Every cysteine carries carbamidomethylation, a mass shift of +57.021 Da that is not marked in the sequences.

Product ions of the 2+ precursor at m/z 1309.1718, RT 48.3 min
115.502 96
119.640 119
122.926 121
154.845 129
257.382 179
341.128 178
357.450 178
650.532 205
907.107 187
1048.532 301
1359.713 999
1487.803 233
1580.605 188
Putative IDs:
#1 GLATLEDGMEIKPLTPAQYEEALK [tentative]
Observed mass: 2616.329 Da
Peak labels: 1359.713 y12, 1048.532 y9, 1487.803 y13

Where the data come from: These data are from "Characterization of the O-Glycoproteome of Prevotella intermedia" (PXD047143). The sample was taken from Prevotella intermedia ATCC 25611 = DSM 20706. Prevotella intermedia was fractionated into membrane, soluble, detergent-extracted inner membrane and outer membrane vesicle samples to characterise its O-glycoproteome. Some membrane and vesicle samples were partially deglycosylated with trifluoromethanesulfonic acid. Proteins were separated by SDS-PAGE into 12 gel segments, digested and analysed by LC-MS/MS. Conditions of this sample: strain: ATCC 25611. Protease used: trypsin. Recorded on Orbitrap Fusion Lumos.